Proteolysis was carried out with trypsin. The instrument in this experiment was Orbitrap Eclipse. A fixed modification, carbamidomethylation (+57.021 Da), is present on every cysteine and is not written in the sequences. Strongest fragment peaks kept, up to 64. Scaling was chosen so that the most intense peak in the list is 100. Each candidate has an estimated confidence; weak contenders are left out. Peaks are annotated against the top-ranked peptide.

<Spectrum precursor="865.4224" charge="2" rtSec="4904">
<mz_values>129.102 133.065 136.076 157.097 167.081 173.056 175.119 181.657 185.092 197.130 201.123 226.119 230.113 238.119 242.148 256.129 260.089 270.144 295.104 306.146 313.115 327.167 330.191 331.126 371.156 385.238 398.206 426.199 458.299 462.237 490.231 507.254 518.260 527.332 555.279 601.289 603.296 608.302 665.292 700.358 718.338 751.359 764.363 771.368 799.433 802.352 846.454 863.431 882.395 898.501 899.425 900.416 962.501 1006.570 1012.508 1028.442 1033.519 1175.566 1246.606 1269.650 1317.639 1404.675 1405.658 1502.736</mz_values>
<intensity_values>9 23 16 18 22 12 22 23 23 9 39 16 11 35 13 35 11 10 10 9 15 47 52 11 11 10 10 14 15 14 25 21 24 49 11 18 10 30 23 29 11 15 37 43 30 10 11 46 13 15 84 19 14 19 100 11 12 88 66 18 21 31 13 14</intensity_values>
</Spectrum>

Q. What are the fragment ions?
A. 175.119: y(1) +R, 507.254: y(5), 608.302: y(6) +T, 771.368: y(7) +Y, 899.425: y(8) +Q, 1012.508: y(9) +L, 1175.566: y(10) +Y, 1246.606: y(11) +A, 1317.639: y(12) +A, 1404.675: y(13) +S, 751.359: y(14)^2 +P, 555.279: b(6), 718.338: b(7) +Y, 490.231: y(5)-NH3, 882.395: y(8)-NH3, 201.123: a(2), 157.097: internal-PS-CO, 167.081: internal-PS-H2O, 185.092: internal-PS, 230.113: internal-SAA, 238.119: internal-PSA-H2O, 242.148: internal-LQ, 256.129: internal-PSA, 306.146: internal-AAY, 327.167: internal-PSAA, 136.076: immonium Y

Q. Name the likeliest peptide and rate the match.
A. DLPSAAYLQYTSGSTR 0.99
Another precursor seems to contribute: GDGTITAGSASQISDGAAAVVVM(+15.99)NQEK [z=3] - 173.056: b(2), 331.126: b(4), 518.260: y(4), 665.292: y(5), 764.363: y(6), 863.431: y(7), 962.501: y(8)